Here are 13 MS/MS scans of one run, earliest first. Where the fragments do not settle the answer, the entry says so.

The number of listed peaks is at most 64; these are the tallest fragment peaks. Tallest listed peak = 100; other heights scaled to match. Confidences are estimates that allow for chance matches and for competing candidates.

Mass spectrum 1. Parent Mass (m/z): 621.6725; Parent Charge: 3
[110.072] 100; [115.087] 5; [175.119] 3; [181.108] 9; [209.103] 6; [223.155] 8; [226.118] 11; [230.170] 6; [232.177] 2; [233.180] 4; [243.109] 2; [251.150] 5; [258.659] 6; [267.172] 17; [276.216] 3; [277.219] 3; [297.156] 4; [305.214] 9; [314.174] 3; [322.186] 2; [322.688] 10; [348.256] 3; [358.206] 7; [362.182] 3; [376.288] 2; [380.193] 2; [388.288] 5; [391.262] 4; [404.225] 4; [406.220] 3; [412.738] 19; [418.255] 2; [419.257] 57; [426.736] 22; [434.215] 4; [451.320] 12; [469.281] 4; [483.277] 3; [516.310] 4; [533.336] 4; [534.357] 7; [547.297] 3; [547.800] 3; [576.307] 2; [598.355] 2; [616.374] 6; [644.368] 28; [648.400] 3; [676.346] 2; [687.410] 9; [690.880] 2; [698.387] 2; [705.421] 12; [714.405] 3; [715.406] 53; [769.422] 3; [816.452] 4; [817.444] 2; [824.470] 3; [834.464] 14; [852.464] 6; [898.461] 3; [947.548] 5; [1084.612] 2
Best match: (+304.21)-NPQAHIEGNM(+15.99)K(+304.21) (confidence 99%)
Fragment matches:
451.32 y1
598.36 y2
769.42 y4
898.46 y5
419.26 b1
516.31 b2
644.37 b3
715.41 b4
852.46 b5
426.74 b5++
483.28 b6++
547.80 b7++
576.31 b8++
534.36 y2-CH4SO
648.40 y3-CH4SO
705.42 y4-CH4SO
834.46 y5-CH4SO
947.55 y6-CH4SO
1084.61 y7-CH4SO
391.26 a1
616.37 a3
687.41 a4
824.47 a5
181.11 AH-CO internal
209.10 AH internal
223.16 HI-CO internal
226.12 PQ internal
251.15 HI internal
297.16 PQA internal
322.19 AHI internal
362.18 HIE-H2O internal
380.19 HIE internal
434.22 PQAH internal
547.30 PQAHI internal
110.07 imm(H)
305.21 intact tag

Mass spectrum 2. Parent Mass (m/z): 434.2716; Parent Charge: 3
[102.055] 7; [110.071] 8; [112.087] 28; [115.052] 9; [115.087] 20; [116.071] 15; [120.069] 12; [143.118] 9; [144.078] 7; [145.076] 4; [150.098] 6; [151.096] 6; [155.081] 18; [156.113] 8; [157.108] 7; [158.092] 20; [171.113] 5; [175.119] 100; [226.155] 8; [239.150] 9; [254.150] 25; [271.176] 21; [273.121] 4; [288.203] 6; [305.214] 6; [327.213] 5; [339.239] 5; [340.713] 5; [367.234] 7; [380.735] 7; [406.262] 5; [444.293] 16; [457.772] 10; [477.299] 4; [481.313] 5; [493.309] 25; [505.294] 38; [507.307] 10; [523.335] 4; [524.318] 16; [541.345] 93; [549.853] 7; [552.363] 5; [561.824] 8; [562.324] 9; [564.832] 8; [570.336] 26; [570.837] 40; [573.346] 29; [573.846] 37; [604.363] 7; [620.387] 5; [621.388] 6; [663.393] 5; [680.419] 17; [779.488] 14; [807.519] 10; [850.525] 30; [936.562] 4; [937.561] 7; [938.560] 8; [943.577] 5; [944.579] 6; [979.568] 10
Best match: (+304.21)-EAVRPGVLR (confidence 99%)
Fragment matches:
175.12 y1
288.20 y2
444.29 y4
541.35 y5
271.18 y5++
505.29 b2
604.36 b3
380.74 b4++
457.77 b6++
507.31 b7++
157.11 y1-H2O
158.09 y1-NH3
524.32 y5-NH3
680.42 y6-NH3
340.71 y6-NH3++
779.49 y7-NH3
850.53 y8-NH3
406.26 a1
477.30 a2
143.12 AV-CO internal
155.08 PG internal
171.11 AV internal
254.15 PGV internal
327.21 AVR internal
367.23 PGVL internal
102.06 imm(E)
112.09 imm(R-NH3)
305.21 intact tag

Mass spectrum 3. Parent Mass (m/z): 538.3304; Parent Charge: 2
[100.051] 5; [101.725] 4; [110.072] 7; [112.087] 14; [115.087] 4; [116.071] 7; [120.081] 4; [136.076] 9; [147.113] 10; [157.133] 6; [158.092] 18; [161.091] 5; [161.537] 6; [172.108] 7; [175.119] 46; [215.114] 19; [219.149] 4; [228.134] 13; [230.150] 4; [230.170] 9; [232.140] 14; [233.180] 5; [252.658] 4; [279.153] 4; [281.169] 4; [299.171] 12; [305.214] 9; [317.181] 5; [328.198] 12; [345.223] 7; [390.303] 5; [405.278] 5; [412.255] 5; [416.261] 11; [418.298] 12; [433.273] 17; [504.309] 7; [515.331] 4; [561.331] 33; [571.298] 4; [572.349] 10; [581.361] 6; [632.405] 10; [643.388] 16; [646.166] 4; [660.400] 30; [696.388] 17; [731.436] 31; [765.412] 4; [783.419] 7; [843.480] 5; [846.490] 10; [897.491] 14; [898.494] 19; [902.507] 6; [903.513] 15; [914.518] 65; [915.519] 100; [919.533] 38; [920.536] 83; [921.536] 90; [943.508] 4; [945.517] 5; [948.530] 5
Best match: (+304.21)-QAGVAIGR (confidence 99%)
Fragment matches:
175.12 y1
232.14 y2
345.22 y3
416.26 y4
515.33 y5
572.35 y6
643.39 y7
433.27 b1
504.31 b2
561.33 b3
660.40 b4
731.44 b5
158.09 y1-NH3
215.11 y2-NH3
328.20 y3-NH3
405.28 a1
632.41 a4
228.13 AGV internal
299.17 AGVA internal
112.09 imm(R-NH3)
305.21 intact tag

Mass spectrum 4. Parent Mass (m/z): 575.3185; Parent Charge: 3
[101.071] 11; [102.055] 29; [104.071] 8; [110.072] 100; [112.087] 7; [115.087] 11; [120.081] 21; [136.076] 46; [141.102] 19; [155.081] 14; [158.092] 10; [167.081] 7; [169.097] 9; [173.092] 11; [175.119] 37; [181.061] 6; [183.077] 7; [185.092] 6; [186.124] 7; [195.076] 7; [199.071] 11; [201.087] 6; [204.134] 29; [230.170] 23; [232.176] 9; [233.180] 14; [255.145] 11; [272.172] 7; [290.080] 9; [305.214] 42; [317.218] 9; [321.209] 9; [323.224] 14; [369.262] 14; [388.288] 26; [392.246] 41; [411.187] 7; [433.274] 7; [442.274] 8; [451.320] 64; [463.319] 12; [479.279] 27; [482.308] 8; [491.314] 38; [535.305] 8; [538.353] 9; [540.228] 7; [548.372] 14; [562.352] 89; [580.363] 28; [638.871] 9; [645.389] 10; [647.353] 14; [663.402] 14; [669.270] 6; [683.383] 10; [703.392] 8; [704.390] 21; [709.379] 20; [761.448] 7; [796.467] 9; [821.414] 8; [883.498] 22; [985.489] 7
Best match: (+304.21)-SSPQHSLSNPLPR (confidence 99%)
Fragment matches:
175.12 y1
272.17 y2
482.31 y4
683.38 y6
796.47 y7
883.50 y8
392.25 b1
479.28 b2
704.39 b4
158.09 y1-NH3
255.15 y2-NH3
101.07 imm(Q)
110.07 imm(H)
112.09 imm(R-NH3)
305.21 intact tag

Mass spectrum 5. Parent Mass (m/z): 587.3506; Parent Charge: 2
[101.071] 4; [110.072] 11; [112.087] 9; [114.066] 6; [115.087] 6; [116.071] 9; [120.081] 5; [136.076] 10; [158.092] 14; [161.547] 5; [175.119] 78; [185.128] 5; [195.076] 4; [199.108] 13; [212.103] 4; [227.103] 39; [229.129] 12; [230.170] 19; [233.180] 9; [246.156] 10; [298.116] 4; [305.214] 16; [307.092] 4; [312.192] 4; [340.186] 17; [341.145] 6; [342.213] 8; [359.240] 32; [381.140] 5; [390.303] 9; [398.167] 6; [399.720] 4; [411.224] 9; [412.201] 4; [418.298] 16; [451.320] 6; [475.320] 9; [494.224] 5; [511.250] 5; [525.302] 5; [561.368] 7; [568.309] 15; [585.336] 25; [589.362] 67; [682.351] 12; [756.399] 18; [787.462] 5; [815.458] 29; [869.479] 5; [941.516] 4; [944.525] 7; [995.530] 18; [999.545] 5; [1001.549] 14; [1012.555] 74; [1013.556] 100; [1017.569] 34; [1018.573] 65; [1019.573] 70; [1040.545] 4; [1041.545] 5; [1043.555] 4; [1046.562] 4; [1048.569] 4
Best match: (+304.21)-LGNPEIAR (confidence 99%)
Fragment matches:
175.12 y1
246.16 y2
359.24 y3
585.34 y5
756.40 y7
418.30 b1
475.32 b2
589.36 b3
815.46 b5
158.09 y1-NH3
229.13 y2-NH3
342.21 y3-NH3
568.31 y5-NH3
682.35 y6-NH3
390.30 a1
561.37 a3
787.46 a5
340.19 PEI internal
341.15 NPE internal
398.17 GNPE internal
411.22 PEIA internal
112.09 imm(R-NH3)
305.21 intact tag

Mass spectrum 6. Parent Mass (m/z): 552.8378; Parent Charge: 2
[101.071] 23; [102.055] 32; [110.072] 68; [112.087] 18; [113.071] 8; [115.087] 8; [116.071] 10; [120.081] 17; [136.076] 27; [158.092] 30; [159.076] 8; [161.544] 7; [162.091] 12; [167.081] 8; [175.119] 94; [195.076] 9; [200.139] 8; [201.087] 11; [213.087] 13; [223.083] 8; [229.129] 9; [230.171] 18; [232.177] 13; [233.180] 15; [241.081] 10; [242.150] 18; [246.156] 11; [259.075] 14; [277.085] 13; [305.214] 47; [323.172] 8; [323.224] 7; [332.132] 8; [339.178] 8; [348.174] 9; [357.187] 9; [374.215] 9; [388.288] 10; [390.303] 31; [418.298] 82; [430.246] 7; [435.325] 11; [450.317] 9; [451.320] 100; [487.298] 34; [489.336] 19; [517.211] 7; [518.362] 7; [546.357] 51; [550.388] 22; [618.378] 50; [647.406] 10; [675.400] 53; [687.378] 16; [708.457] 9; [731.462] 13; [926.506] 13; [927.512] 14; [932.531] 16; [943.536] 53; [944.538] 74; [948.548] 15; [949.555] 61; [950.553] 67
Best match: (+304.21)-IAEIQAR (confidence 99%)
Fragment matches:
175.12 y1
246.16 y2
374.22 y3
487.30 y4
687.38 y6
418.30 b1
489.34 b2
618.38 b3
731.46 b4
158.09 y1-NH3
229.13 y2-NH3
357.19 y3-NH3
390.30 a1
101.07 imm(Q)
102.06 imm(E)
112.09 imm(R-NH3)
305.21 intact tag

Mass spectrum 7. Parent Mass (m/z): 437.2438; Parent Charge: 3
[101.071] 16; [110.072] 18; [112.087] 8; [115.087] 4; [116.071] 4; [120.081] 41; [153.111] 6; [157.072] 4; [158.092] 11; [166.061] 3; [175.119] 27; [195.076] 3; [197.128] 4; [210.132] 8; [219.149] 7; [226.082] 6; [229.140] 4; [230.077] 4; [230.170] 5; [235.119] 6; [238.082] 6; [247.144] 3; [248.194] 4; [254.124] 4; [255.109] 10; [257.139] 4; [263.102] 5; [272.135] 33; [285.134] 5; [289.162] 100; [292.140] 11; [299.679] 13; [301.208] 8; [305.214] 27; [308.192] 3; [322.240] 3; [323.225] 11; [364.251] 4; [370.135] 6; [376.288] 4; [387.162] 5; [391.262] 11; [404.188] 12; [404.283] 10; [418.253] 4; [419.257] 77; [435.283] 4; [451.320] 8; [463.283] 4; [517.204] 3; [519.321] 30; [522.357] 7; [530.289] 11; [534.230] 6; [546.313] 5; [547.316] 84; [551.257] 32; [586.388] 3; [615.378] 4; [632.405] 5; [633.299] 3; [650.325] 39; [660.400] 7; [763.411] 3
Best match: (+304.21)-NQIVFDNR (confidence 99%)
Fragment matches:
175.12 y1
289.16 y2
404.19 y3
551.26 y4
650.33 y5
763.41 y6
419.26 b1
547.32 b2
660.40 b3
158.09 y1-NH3
272.14 y2-NH3
387.16 y3-NH3
534.23 y4-NH3
633.30 y5-NH3
530.29 b2-NH3
391.26 a1
519.32 a2
632.41 a3
219.15 VF-CO internal
230.08 DN internal
247.14 VF internal
263.10 FD internal
101.07 imm(Q)
112.09 imm(R-NH3)
120.08 imm(F)
305.21 intact tag

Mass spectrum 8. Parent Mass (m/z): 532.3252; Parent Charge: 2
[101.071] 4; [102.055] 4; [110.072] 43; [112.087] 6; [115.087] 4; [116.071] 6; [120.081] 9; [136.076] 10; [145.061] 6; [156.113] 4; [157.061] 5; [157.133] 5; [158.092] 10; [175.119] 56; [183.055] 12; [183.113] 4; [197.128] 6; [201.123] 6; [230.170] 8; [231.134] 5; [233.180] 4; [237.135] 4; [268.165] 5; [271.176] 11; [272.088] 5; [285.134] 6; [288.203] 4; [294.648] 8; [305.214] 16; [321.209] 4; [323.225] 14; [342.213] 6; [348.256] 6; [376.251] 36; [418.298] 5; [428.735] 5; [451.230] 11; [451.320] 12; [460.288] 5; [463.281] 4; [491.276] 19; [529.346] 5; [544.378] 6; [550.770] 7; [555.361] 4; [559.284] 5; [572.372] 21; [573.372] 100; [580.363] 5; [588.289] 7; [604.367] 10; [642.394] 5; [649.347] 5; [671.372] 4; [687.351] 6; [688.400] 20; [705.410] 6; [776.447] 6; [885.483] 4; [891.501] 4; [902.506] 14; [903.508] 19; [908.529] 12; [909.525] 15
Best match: (+304.21)-ADTLALR (confidence 90%)
Fragment matches:
175.12 y1
288.20 y2
573.37 y5
688.40 y6
376.25 b1
491.28 b2
705.41 b4
776.45 b5
158.09 y1-NH3
271.18 y2-NH3
342.21 y3-NH3
555.36 y5-H2O
671.37 y6-NH3
348.26 a1
463.28 a2
112.09 imm(R-NH3)
305.21 intact tag

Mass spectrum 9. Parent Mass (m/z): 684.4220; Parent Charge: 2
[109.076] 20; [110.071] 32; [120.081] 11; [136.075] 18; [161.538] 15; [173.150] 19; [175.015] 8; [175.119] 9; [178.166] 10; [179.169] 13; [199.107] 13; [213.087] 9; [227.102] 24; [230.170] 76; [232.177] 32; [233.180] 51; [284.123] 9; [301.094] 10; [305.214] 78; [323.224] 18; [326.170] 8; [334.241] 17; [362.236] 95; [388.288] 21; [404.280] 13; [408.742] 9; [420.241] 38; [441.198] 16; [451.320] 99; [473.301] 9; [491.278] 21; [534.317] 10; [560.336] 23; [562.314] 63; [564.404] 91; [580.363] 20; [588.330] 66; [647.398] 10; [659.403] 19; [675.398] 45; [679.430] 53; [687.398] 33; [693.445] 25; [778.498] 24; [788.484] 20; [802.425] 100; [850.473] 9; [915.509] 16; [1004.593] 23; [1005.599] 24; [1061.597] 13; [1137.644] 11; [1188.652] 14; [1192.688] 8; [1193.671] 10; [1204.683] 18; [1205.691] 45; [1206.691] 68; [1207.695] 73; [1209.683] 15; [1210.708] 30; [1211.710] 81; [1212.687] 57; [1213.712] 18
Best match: (+304.21)-ADAIEIK(+304.21) (confidence 75%); or (+304.21)-VSSPIEK(+304.21) (confidence 10%); or (+304.21)-DAAIEIK(+304.21) (confidence 5%)
Fragment matches under the best match:
451.32 y1
564.40 y2
693.45 y3
491.28 b2
562.31 b3
675.40 b4
534.32 a3
305.21 intact tag

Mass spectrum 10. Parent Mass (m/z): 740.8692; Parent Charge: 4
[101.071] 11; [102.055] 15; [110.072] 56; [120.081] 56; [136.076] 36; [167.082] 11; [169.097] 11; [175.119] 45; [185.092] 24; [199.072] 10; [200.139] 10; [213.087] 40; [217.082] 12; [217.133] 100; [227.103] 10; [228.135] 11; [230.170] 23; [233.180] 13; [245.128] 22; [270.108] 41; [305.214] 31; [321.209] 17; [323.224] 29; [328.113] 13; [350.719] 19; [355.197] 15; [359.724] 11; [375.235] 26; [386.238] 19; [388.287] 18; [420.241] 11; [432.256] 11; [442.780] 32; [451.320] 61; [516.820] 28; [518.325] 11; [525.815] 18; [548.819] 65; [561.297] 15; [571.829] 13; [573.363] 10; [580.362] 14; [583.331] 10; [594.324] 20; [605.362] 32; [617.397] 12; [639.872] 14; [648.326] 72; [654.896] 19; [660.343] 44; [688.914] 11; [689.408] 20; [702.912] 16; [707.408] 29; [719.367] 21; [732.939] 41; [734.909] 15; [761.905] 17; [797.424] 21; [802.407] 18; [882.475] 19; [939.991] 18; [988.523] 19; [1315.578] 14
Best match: (+304.21)-M(+15.99)K(+304.21)PDIVC(+57.02)IPDDADM(+15.99)GTADSLR (confidence 90%)
Fragment matches:
175.12 y1
375.24 y3
561.30 y5
719.37 y7
442.78 b2++
548.82 b4++
605.36 b5++
654.90 b6++
734.91 b7++
802.41 y8-CH4SO
1315.58 y13-CH4SO
305.21 intact tag

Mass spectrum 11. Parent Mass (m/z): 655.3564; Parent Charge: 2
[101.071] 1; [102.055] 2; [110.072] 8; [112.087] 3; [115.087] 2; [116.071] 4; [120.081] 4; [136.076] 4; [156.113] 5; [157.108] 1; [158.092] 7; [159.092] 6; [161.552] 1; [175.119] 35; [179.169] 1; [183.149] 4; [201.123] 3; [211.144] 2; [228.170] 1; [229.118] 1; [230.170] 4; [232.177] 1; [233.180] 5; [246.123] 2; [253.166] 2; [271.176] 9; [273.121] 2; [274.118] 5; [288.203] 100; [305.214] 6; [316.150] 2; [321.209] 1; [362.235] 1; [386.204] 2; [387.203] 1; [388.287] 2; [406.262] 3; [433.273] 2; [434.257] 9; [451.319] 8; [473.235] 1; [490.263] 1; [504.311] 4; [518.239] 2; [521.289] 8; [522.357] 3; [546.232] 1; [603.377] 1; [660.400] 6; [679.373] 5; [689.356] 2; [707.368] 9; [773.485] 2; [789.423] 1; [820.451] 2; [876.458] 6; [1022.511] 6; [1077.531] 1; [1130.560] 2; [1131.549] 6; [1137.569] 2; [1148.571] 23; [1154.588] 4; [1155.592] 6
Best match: (+304.21)-ESWISDIR (confidence 99%)
Fragment matches:
175.12 y1
288.20 y2
490.26 y4
789.42 y6
876.46 y7
434.26 b1
521.29 b2
707.37 b3
820.45 b4
1022.51 b6
157.11 y1-H2O
158.09 y1-NH3
271.18 y2-NH3
386.20 y3-NH3
473.24 y4-NH3
689.36 b3-H2O
406.26 a1
679.37 a3
201.12 IS internal
229.12 DI internal
246.12 SW-CO internal
274.12 SW internal
316.15 ISD internal
387.20 SWI internal
102.06 imm(E)
112.09 imm(R-NH3)
159.09 imm(W)
305.21 intact tag

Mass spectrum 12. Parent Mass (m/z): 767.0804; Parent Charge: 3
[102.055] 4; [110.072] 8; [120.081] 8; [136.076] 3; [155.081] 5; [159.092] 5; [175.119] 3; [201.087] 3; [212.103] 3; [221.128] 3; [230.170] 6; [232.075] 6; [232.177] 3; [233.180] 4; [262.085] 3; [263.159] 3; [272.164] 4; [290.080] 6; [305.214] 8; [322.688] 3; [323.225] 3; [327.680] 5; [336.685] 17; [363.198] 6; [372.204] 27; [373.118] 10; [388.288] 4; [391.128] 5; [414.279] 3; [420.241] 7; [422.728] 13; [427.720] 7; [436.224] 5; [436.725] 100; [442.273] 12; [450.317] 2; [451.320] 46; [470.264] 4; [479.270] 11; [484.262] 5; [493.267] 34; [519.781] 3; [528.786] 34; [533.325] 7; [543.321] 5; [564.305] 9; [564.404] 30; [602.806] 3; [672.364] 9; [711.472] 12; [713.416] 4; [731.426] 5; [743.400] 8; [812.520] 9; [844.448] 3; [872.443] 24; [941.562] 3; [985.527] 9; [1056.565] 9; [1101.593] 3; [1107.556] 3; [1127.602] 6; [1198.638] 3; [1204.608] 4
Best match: (+304.21)-HTEAEIAAAC(+57.02)ETFLK(+304.21) (confidence 99%)
Fragment matches:
451.32 y1
564.40 y2
711.47 y3
812.52 y4
941.56 y5
1101.59 y6
442.27 b1
543.32 b2
272.16 b2++
672.36 b3
336.69 b3++
743.40 b4
372.20 b4++
872.44 b5
436.73 b5++
985.53 b6
493.27 b6++
1056.57 b7
528.79 b7++
1127.60 b8
564.31 b8++
1198.64 b9
263.16 b2-H2O++
327.68 b3-H2O++
363.20 b4-H2O++
427.72 b5-H2O++
484.26 b6-H2O++
519.78 b7-H2O++
414.28 a1
844.45 a5
201.09 EA internal
232.08 AC(+57.02) internal
262.09 C(+57.02)E-CO internal
290.08 C(+57.02)E internal
373.12 C(+57.02)ET-H2O internal
391.13 C(+57.02)ET internal
102.06 imm(E)
110.07 imm(H)
120.08 imm(F)
305.21 intact tag

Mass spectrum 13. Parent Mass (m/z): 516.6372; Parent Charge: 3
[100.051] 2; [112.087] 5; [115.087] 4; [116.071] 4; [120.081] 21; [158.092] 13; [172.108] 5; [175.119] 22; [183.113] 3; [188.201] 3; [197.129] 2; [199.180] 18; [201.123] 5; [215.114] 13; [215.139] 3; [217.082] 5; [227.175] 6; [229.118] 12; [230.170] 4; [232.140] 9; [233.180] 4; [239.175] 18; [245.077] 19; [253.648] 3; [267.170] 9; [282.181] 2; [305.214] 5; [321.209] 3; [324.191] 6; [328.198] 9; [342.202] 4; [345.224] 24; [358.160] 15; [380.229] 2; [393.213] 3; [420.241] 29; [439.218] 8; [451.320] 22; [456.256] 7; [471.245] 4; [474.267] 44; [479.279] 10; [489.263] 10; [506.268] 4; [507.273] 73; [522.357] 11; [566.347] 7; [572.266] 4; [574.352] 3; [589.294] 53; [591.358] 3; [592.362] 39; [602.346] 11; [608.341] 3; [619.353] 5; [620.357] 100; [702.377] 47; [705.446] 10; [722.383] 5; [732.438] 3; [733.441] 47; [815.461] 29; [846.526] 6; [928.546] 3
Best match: (+304.21)-DSLIIIDELGR (confidence 99%)
Fragment matches:
175.12 y1
232.14 y2
345.22 y3
474.27 y4
589.29 y5
702.38 y6
815.46 y7
928.55 y8
420.24 b1
507.27 b2
620.36 b3
733.44 b4
846.53 b5
158.09 y1-NH3
215.11 y2-NH3
328.20 y3-NH3
456.26 y4-H2O
572.27 y5-NH3
489.26 b2-H2O
602.35 b3-H2O
479.28 a2
592.36 a3
705.45 a4
183.11 SL-H2O internal
199.18 LI-CO internal
201.12 SL internal
217.08 DE-CO internal
227.18 LI internal
229.12 ID internal
245.08 DE internal
342.20 IID internal
358.16 IDE internal
471.25 IIDE internal
112.09 imm(R-NH3)
305.21 intact tag

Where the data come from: The sample derives from Homo sapiens. Recorded for this sample: strain: HEK293; material: cells; fraction: 8. Proteolytic enzyme: trypsin. Peptides were fragmented with HCD and the spectra were recorded on Q Exactive.